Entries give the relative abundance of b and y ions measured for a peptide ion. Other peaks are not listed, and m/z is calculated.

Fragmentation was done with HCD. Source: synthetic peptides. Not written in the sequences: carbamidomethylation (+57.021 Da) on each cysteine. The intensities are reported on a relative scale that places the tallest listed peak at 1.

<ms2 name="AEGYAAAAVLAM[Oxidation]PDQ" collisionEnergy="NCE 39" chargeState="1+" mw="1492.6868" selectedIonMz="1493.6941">
<mz>147.076 201.087 258.108 262.103 359.156 421.172 492.209 563.246 634.283 705.320</mz>
<y>0.25 0.29 0.43 0.41 1.00 0.34 0.31 0.59 0.67 0.35</y>
<annotation>"y1" "b2" "b3" "y2" "y3" "b4" "b5" "b6" "b7" "b8"</annotation>
</ms2>

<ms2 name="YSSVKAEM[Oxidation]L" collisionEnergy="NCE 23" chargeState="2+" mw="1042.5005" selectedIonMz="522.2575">
<mz>132.102 251.103 279.137 338.135 383.193 397.210 408.180 437.203 440.726 456.710 479.217 565.298 607.312 636.335 706.380 765.378 793.412 880.444 912.413</mz>
<y>0.08 0.57 0.11 0.02 0.01 0.02 0.02 0.03 0.01 0.26 0.04 0.02 0.21 0.03 0.14 0.13 1.00 0.49 0.19</y>
<annotation>"y1" "b2" "y2" "b3" "b7^2+" "y7^2+" "y3" "b4" "y8^2+" "b8^2+" "y4" "b5" "y5" "b6" "y6" "b7" "y7" "y8" "b8"</annotation>
</ms2>

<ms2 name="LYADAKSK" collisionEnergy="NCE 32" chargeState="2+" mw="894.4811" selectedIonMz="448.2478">
<mz>147.113 234.145 277.155 310.174 362.240 391.706 433.277 548.304 619.341 782.404</mz>
<y>0.53 0.29 0.18 0.07 0.11 0.06 0.25 0.24 1.00 0.37</y>
<annotation>"y1" "y2" "b2" "y6^2+" "y3" "y7^2+" "y4" "y5" "y6" "y7"</annotation>
</ms2>

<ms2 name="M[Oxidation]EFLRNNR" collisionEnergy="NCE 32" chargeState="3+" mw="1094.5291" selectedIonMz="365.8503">
<mz>175.119 280.157 289.162 336.699 403.205 410.233 474.754</mz>
<y>0.64 0.29 0.06 1.00 0.28 0.75 0.28</y>
<annotation>"y1" "y4^2+" "y2" "y5^2+" "y3" "y6^2+" "y7^2+"</annotation>
</ms2>

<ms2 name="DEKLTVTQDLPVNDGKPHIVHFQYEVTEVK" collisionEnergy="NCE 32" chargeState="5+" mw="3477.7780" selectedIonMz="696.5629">
<mz>147.113 245.077 246.181 373.172 375.224 394.213 458.243 476.271 486.256 498.256 515.756 571.790 572.298 575.970 585.304 587.304 637.676 640.320 670.359 676.018 686.372 689.854 704.383 714.032 727.380 746.396 747.055 779.406 779.745 787.420 814.925 817.101 863.452 867.446 915.478 956.010 995.504 998.517 1013.523 1030.505 1070.545 1142.573 1143.589 1168.605 1169.114 1279.632 1378.700 1725.896</mz>
<y>0.23 0.10 0.30 0.06 0.03 0.06 0.04 0.11 0.16 0.03 0.09 0.03 0.02 0.02 0.14 0.18 0.04 0.17 0.04 0.02 0.27 0.06 0.07 0.12 0.02 0.05 0.08 0.73 1.00 0.11 0.02 0.06 0.25 0.13 0.03 0.09 0.10 0.03 0.08 0.31 0.17 0.09 0.05 0.06 0.06 0.06 0.03 0.02</y>
<annotation>"y1" "b2" "y2" "b3" "y3" "b7^2+" "b8^2+" "y4" "b4" "y8^2+" "b9^2+" "y9^2+" "b10^2+" "y14^3+" "b16^3+" "b5" "y16^3+" "y10^2+" "b12^2+" "y17^3+" "b6" "y11^2+" "y6" "y18^3+" "b13^2+" "y12^2+" "y19^3+" "y20^3+" "b21^3+" "b7" "y13^2+" "y21^3+" "y14^2+" "y7" "b8" "y16^2+" "y8" "y26^3+" "y17^2+" "b9" "y18^2+" "y9" "b10" "y20^2+" "b21^2+" "y10" "y11" "y14"</annotation>
</ms2>

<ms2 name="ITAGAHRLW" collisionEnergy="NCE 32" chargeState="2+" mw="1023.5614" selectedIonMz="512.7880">
<mz>205.097 215.139 306.174 318.181 341.693 354.201 370.204 405.722 410.743 456.246 474.282 611.341 682.378 707.395 739.400 810.437 911.485</mz>
<y>0.07 0.24 0.06 0.02 0.04 0.07 0.25 0.45 0.03 0.48 0.09 0.30 0.13 0.04 0.52 1.00 0.51</y>
<annotation>"y1" "b2" "y4^2+" "y2" "y5^2+" "b7^2+" "y6^2+" "y7^2+" "b8^2+" "y8^2+" "y3" "y4" "y5" "b7" "y6" "y7" "y8"</annotation>
</ms2>

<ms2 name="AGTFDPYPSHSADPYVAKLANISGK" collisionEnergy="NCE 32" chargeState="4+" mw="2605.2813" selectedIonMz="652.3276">
<mz>129.066 147.113 204.134 230.114 291.166 404.250 415.758 451.277 492.209 500.811 518.293 557.634 586.644 589.330 618.995 630.869 673.350 702.414 705.701 723.901 744.043 767.417 793.066 830.509 835.947 879.463 901.547 927.989 1000.615 1009.521 1058.047 1260.731</mz>
<y>0.13 0.20 0.16 0.35 0.23 0.06 0.12 0.16 0.10 0.11 0.15 0.21 0.05 0.32 1.00 0.93 0.14 0.53 0.90 0.09 0.42 0.27 0.10 0.23 0.12 0.15 0.41 0.82 0.16 0.08 0.06 0.17</y>
<annotation>"b2" "y1" "y2" "b3" "y3" "y4" "y8^2+" "y9^2+" "b5" "y10^2+" "y5" "y16^3+" "y17^3+" "y6" "y18^3+" "y12^2+" "y19^3+" "y7" "y20^3+" "y14^2+" "y21^3+" "y15^2+" "y22^3+" "y8" "y16^2+" "y17^2+" "y9" "y18^2+" "y10" "y19^2+" "y20^2+" "y12"</annotation>
</ms2>

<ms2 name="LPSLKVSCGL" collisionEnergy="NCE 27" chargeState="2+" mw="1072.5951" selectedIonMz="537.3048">
<mz>132.102 189.123 211.144 298.176 349.154 411.260 432.236 436.186 443.247 471.758 480.763 535.254 539.355 638.424 663.349 725.456 776.433 863.466 885.486 942.508 960.518</mz>
<y>0.02 0.03 0.08 0.03 0.03 0.01 0.01 0.02 0.01 0.05 1.00 0.02 0.01 0.02 0.06 0.01 0.04 0.23 0.02 0.03 0.11</y>
<annotation>"y1" "y2" "b2" "b3" "y3" "b4" "y8^2+" "y4" "b8^2+" "b9^2+" "y9^2+" "y5" "b5" "b6" "y6" "b7" "y7" "y8" "b8" "b9" "y9"</annotation>
</ms2>

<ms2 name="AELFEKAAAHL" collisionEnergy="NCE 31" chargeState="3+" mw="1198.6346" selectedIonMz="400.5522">
<mz>132.102 201.087 269.161 305.687 340.198 370.208 411.235 443.743 482.272 500.285 564.806 610.367 739.410 860.451 886.478</mz>
<y>0.19 0.93 1.00 0.23 0.31 0.16 0.37 0.79 0.82 0.39 0.08 0.71 0.89 0.10 0.44</y>
<annotation>"y1" "b2" "y2" "y6^2+" "y3" "y7^2+" "y4" "y8^2+" "y5" "y9^2+" "y10^2+" "y6" "y7" "b8" "y8"</annotation>
</ms2>

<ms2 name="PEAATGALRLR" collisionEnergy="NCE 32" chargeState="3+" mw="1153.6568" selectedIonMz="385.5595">
<mz>175.119 227.103 288.203 298.140 343.227 369.177 393.751 429.269 464.788 529.309 685.447 786.494 857.532</mz>
<y>0.17 0.11 0.04 0.03 0.03 0.01 0.09 0.20 1.00 0.99 0.03 0.03 0.01</y>
<annotation>"y1" "b2" "y2" "b3" "y6^2+" "b4" "y7^2+" "y8^2+" "y9^2+" "y10^2+" "y6" "y7" "y8"</annotation>
</ms2>

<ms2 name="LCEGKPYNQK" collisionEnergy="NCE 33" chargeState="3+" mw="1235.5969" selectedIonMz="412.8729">
<mz>147.113 274.122 275.171 325.169 389.214 389.216 417.727 482.248 552.278 562.264 649.330 777.425 834.447</mz>
<y>0.15 0.10 0.06 0.09 0.21 0.21 0.03 0.11 0.16 0.33 1.00 0.03 0.20</y>
<annotation>"y1" "b2" "y2" "y5^2+" "y3" "y6^2+" "y7^2+" "y8^2+" "y4" "y9^2+" "y5" "y6" "y7"</annotation>
</ms2>